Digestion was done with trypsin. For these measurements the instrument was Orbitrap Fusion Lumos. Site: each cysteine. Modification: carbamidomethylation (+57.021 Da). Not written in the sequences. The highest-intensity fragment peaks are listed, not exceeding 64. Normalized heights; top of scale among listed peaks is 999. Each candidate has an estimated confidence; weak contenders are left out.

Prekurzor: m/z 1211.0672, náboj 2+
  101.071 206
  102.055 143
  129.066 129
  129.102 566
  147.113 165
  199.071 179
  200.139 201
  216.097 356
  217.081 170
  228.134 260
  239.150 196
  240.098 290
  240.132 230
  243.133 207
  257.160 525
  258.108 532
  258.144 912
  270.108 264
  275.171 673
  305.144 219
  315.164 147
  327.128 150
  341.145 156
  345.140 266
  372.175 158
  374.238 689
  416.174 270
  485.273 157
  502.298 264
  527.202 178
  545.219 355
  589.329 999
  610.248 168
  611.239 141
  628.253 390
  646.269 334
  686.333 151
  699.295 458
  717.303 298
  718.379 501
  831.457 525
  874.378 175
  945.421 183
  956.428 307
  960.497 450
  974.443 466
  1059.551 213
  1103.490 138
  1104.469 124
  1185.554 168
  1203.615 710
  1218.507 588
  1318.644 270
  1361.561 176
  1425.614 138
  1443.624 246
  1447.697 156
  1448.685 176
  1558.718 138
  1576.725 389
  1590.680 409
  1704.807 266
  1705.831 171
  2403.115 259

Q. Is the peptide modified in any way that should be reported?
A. No modification to report.

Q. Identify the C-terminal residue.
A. The residue is lysine (K).

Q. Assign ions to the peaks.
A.
147.11 → y1 +K
275.17 → y2 +Q
374.24 → y3 +V
502.30 → y4 +Q
589.33 → y5 +S
718.38 → y6 +E
831.46 → y7 +L
960.50 → y8 +E
1059.55 → y9 +V
1203.62 → y11 +GS
1318.64 → y12 +D
1447.70 → y13 +E
1576.73 → y14 +E
1704.81 → y15 +K
416.17 → b4
545.22 → b5 +E
646.27 → b6 +T
717.30 → b7 +A
974.44 → b9 +KE
1103.49 → b10 +E
1218.51 → b11 +D
1590.68 → b15
129.10 → y1-H2O
257.16 → y2-H2O
258.14 → y2-NH3
485.27 → y4-NH3
1558.72 → y14-H2O
270.11 → b3-H2O
527.20 → b5-H2O
628.25 → b6-H2O
699.30 → b7-H2O
956.43 → b9-H2O
1443.62 → b14-H2O
199.07 → internal SE-H2O
200.14 → internal AK
216.10 → internal SQ
217.08 → internal SE
228.13 → internal QV
240.10 → internal EQ-H2O
243.13 → internal EL
258.11 → internal EQ
315.16 → internal SQV
327.13 → internal SEQ-H2O
345.14 → internal SEQ
372.18 → internal ELE
101.07 → immonium Q
102.06 → immonium E

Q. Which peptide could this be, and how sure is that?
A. ASEQETAKEEDGSVELESQVQK (confident, 99%)

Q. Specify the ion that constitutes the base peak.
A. Peak m/z 589.329 -> y5: the last 5 residues (SQVQK), charge 1+.

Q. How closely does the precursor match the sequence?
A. That is an error of +0.3 ppm, since the calculated m/z is 1211.0668.

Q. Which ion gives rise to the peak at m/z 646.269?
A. The peak at m/z 646.269 is the ion b6, which here means the first 6 residues (ASEQET), charge 1+.

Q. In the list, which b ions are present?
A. b4, b5, b6, b7, b9, b10, b11 and b15.